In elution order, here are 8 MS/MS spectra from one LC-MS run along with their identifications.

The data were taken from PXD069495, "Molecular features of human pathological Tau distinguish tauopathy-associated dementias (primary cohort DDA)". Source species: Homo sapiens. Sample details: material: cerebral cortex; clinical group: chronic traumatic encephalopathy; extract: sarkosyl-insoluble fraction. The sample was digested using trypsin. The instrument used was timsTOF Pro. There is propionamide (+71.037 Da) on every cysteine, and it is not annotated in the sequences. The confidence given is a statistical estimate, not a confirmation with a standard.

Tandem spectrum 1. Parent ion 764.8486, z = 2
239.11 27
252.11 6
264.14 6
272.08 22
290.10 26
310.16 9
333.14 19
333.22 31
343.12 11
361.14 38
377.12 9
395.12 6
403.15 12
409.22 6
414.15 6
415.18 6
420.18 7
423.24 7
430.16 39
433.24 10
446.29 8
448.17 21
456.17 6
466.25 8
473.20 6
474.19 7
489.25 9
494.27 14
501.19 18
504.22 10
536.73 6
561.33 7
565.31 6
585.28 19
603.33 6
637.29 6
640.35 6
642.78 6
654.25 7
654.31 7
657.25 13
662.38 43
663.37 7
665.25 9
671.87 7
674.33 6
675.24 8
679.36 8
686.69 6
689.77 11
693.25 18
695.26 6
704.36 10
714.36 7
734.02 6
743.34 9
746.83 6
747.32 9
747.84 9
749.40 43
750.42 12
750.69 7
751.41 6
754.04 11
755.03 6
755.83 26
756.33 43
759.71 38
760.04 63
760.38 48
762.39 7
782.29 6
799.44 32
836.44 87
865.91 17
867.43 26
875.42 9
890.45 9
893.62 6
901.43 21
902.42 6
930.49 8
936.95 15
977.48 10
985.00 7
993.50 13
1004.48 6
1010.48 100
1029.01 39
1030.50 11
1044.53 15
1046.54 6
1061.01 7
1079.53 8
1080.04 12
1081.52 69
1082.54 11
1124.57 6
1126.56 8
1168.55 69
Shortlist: {"SSDASACSSSEISVK": "99%"}
Modifications: only the fixed ones
Chemical formula: C59H101N17O28S
Explained intensity: 46%
Bonds covered: 9 of 14
Fragment ions:
m/z 333.22: y3
m/z 446.29: y4
m/z 662.38: y6
m/z 749.40: y7
m/z 836.44: y8
m/z 1010.48: y9
m/z 1081.52: y10
m/z 1168.55: y11
m/z 290.10: b3
m/z 361.14: b4
m/z 448.17: b5
m/z 693.25: b7
m/z 272.08: b3-H2O
m/z 343.12: b4-H2O
m/z 430.16: b5-H2O
m/z 501.19: b6-H2O
m/z 675.24: b7-H2O
m/z 333.14: a4
m/z 665.25: a7
m/z 755.83: precursor-H2O^2
m/z 756.33: precursor-NH3^2
Another precursor seems to contribute: HTALAANTQSQQNMHTTTLAR, 3+, precursor 765.72. Ions: b2 239.11, b4 423.24, b5 494.27, y5 561.33, b6 565.31, b7 679.36, y7 799.44, y9 1044.53

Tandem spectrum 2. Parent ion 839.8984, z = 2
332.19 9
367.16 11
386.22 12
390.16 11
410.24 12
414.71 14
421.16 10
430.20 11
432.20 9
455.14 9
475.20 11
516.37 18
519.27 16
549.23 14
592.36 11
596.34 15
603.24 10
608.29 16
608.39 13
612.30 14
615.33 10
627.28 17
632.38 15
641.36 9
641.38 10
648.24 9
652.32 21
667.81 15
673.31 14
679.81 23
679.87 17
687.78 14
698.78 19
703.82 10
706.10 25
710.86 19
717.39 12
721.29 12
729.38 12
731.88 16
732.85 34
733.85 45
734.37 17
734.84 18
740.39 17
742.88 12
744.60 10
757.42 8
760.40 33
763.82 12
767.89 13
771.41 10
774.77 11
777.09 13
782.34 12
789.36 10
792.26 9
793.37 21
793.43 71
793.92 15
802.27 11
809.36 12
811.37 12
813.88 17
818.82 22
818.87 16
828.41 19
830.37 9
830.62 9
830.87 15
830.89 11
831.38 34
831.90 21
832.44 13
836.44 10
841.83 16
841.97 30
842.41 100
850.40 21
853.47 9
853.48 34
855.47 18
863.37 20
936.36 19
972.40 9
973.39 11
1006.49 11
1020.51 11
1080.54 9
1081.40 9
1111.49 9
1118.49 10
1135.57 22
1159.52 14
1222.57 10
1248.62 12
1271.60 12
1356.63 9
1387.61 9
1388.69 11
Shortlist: {"VDLESEREVSSSEGR": "90%"}
Modifications: none
Chemical formula: C66H111N21O30
Explained intensity: 7%
Bonds covered: 3 of 14
Fragment ions:
m/z 1006.49: y9
m/z 1222.57: y11
m/z 732.85: y13^2
m/z 673.31: b6
m/z 830.89: precursor-H2O^2
m/z 831.38: precursor-NH3^2

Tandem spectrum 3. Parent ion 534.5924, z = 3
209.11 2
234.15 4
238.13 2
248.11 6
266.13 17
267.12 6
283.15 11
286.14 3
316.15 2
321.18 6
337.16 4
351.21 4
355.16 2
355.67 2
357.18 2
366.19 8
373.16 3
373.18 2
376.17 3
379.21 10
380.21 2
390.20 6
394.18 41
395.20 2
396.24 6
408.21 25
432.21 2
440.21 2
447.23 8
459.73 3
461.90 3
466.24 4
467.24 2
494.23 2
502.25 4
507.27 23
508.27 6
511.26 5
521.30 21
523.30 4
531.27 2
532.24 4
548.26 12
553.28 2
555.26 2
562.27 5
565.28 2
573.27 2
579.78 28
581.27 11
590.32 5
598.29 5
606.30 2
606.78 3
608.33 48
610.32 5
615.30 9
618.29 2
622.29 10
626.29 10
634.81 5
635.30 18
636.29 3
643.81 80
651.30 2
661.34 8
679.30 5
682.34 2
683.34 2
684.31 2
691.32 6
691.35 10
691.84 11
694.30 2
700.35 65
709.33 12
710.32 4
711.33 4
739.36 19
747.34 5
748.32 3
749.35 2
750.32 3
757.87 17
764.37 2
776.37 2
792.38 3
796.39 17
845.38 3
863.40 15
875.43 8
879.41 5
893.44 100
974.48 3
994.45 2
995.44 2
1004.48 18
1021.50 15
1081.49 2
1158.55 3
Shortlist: {"SDIGAHQPGMSLSSSK": "99%"}
Modifications: none
Chemical formula: C65H108N20O25S
Explained intensity: 76%
Bonds covered: 14 of 15
Fragment ions:
m/z 234.15: y2
m/z 321.18: y3
m/z 408.21: y4
m/z 521.30: y5
m/z 608.33: y6
m/z 739.36: y7
m/z 796.39: y8
m/z 893.44: y9
m/z 447.23: y9^2
m/z 1021.50: y10
m/z 1158.55: y11
m/z 579.78: y11^2
m/z 615.30: y12^2
m/z 643.81: y13^2
m/z 700.35: y14^2
m/z 467.24: y14^3
m/z 757.87: y15^2
m/z 316.15: b3
m/z 373.18: b4
m/z 581.27: b6
m/z 709.33: b7
m/z 355.16: b7^2
m/z 863.40: b9
m/z 432.21: b9^2
m/z 994.45: b10
m/z 1081.49: b11
m/z 390.20: y4-H2O
m/z 590.32: y6-H2O
m/z 875.43: y9-H2O
m/z 1004.48: y10-NH3
m/z 502.25: y10-H2O^2
m/z 606.30: y12-H2O^2
m/z 606.78: y12-NH3^2
m/z 634.81: y13-H2O^2
m/z 635.30: y13-NH3^2
m/z 691.35: y14-H2O^2
m/z 691.84: y14-NH3^2
m/z 749.35: y15-NH3^2
m/z 691.32: b7-H2O
m/z 845.38: b9-H2O
m/z 532.24: b11-H2O^2
m/z 553.28: a6
m/z 209.11: int(AH)
m/z 238.13: int(HQ-CO)
m/z 266.13: int(HQ)
m/z 337.16: int(AHQ)
m/z 357.18: int(DIGA)
m/z 373.16: int(PGMS)
m/z 379.21: int(IGAH)
m/z 394.18: int(GAHQ)

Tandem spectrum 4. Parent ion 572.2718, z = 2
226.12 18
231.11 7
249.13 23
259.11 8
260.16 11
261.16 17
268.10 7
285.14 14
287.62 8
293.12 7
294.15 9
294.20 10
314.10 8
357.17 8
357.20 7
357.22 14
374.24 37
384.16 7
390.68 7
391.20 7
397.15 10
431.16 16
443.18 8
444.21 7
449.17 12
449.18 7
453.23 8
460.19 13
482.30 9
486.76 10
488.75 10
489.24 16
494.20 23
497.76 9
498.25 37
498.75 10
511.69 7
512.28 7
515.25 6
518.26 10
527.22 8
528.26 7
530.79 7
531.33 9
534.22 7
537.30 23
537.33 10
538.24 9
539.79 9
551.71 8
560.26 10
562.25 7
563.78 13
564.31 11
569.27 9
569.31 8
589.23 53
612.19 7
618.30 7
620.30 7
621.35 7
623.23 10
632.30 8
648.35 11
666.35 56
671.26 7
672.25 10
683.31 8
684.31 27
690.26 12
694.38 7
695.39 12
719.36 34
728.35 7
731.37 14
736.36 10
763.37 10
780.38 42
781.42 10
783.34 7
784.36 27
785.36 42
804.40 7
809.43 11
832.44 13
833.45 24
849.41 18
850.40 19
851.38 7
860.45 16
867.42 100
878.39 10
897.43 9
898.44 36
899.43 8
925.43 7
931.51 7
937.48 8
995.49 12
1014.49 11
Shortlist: {"EFSNEYLNK": "99%"}
Modifications: none
Chemical formula: C51H74N12O18
Explained intensity: 33%
Bonds covered: 7 of 8
Fragment ions:
m/z 261.16: y2
m/z 374.24: y3
m/z 537.30: y4
m/z 666.35: y5
m/z 780.38: y6
m/z 867.42: y7
m/z 1014.49: y8
m/z 357.22: y3-NH3
m/z 648.35: y5-H2O
m/z 763.37: y6-NH3
m/z 849.41: y7-H2O
m/z 850.40: y7-NH3
m/z 498.75: y8-H2O^2
m/z 259.11: b2-H2O
m/z 460.19: b4-H2O
m/z 589.23: b5-H2O
m/z 249.13: a2

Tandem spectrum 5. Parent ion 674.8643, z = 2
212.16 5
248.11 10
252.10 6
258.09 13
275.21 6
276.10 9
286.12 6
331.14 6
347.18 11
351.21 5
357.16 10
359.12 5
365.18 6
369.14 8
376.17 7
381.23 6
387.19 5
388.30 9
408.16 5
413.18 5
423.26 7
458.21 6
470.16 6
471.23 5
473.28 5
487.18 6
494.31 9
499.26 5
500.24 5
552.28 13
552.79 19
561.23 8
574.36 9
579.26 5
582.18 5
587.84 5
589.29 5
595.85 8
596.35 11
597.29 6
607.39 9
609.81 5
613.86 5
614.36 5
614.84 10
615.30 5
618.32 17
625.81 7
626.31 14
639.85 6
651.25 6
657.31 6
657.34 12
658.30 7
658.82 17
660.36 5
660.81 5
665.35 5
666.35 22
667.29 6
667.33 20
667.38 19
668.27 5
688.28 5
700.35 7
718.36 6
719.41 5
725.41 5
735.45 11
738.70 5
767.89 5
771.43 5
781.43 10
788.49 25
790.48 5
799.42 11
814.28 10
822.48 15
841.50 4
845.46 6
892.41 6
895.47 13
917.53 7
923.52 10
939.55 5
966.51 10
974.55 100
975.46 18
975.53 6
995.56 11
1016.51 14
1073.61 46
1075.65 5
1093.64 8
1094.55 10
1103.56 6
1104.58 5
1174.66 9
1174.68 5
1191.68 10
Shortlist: {"CTVGEITDALKK": "99%"}
Modifications: only the fixed ones
Chemical formula: C57H101N15O20S
Explained intensity: 31%
Bonds covered: 7 of 11
Fragment ions:
m/z 275.21: y2
m/z 574.36: y5
m/z 788.49: y7
m/z 917.53: y8
m/z 974.55: y9
m/z 1073.61: y10
m/z 1174.66: y11
m/z 587.84: y11^2
m/z 276.10: b2
m/z 561.23: b5
m/z 258.09: b2-H2O
m/z 357.16: b3-H2O
m/z 248.11: a2
m/z 347.18: a3
m/z 666.35: precursor-NH3^2

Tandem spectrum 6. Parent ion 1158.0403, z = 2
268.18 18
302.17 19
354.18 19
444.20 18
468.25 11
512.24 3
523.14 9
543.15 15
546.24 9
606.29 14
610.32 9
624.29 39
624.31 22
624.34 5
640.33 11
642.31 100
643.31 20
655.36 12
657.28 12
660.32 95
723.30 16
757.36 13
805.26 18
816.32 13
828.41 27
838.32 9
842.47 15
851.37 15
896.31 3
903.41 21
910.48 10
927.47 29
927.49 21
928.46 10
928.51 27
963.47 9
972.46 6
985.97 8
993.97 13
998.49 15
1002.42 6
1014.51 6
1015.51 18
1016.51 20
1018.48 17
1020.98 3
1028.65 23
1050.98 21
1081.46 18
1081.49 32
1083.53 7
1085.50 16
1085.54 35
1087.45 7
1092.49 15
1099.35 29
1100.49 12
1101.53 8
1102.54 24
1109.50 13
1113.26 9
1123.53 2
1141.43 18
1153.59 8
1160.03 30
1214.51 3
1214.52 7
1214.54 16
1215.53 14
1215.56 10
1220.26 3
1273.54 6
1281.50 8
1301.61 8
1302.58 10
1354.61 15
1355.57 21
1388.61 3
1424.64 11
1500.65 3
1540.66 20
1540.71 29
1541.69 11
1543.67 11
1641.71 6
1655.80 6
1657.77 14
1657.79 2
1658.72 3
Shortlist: {"SSPTTSVPAVSSPPM(+15.99)GNQSGQSVP": "90%"}
Modifications: oxidation on M15
Chemical formula: C95H155N27O38S
Explained intensity: 27%
Bonds covered: 7 of 23
Fragment ions:
m/z 302.17: y3
m/z 1214.54: y12
m/z 1388.61: y14
m/z 660.32: b7
m/z 757.36: b8
m/z 828.41: b9
m/z 927.47: b10
m/z 1014.51: b11
m/z 1101.53: b12
m/z 1002.42: y10-H2O
m/z 1100.49: y11-NH3
m/z 1540.71: y16-H2O
m/z 1541.69: y16-NH3
m/z 642.31: b7-H2O
m/z 1083.53: b12-H2O

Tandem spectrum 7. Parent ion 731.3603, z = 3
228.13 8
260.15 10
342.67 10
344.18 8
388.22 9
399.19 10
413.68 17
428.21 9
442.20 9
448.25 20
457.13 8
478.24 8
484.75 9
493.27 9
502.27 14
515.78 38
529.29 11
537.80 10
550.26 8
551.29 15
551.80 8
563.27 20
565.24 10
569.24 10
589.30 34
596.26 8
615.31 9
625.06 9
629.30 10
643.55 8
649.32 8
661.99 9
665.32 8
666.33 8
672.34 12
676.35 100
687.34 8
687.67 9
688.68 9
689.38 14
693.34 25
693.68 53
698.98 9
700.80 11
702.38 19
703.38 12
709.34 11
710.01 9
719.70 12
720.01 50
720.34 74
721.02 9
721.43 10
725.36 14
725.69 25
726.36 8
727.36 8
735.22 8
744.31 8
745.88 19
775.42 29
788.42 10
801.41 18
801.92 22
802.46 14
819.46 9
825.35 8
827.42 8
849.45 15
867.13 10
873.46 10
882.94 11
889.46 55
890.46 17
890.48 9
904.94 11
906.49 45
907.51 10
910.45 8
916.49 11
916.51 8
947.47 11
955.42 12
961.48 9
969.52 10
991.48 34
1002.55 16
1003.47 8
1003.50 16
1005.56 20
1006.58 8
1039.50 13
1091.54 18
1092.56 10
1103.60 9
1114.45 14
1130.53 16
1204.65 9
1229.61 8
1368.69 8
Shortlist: {"NPSEYPHYTTINVLDTEAK": "99%"}
Modifications: none
Chemical formula: C97H146N24O34
Explained intensity: 32%
Bonds covered: 13 of 18
Fragment ions:
m/z 448.25: y4
m/z 563.27: y5
m/z 676.35: y6
m/z 775.42: y7
m/z 388.22: y7^2
m/z 889.46: y8
m/z 1002.55: y9
m/z 1103.60: y10
m/z 1204.65: y11
m/z 801.41: y14^2
m/z 882.94: y15^2
m/z 947.47: y16^2
m/z 1039.50: y18^2
m/z 693.34: y18^3
m/z 825.35: b7
m/z 493.27: y9-NH3^2
m/z 700.80: b12-NH3^2
m/z 725.36: precursor-H2O^3
m/z 725.69: precursor-NH3^3
m/z 693.68: y18^3 iso1
m/z 801.92: y14^2 iso1

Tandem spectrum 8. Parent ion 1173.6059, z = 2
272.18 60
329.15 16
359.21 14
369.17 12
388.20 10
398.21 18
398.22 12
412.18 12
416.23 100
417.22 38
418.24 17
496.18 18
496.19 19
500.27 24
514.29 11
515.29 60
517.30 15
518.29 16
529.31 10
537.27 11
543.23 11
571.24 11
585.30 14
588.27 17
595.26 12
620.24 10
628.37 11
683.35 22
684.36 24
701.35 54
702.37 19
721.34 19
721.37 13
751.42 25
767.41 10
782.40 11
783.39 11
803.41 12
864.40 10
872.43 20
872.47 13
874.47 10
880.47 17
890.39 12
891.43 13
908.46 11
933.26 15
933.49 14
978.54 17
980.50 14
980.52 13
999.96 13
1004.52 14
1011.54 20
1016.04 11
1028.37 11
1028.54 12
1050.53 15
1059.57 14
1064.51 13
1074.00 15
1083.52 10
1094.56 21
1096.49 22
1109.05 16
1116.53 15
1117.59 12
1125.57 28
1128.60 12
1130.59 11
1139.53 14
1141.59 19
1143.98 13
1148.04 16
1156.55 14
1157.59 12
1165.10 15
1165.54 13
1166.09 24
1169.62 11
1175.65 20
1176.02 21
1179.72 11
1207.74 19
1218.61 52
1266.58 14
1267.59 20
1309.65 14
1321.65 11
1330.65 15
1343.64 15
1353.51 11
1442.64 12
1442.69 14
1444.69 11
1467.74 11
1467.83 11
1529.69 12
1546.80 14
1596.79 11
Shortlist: {"DSLASNIVNLTPQNQPHPTATK": "90%"}
Modifications: none
Chemical formula: C100H164N30O35
Explained intensity: 18%
Bonds covered: 9 of 21
Fragment ions:
m/z 517.30: y5
m/z 751.42: y7
m/z 1218.61: y11
m/z 1546.80: y14
m/z 980.52: y18^2
m/z 1016.04: y19^2
m/z 588.27: b6
m/z 701.35: b7
m/z 1128.60: b11
m/z 1467.74: b14
m/z 500.27: y5-NH3
m/z 369.17: b4-H2O
m/z 571.24: b6-NH3
m/z 782.40: b8-H2O
m/z 783.39: b8-NH3
m/z 1165.10: precursor-NH3^2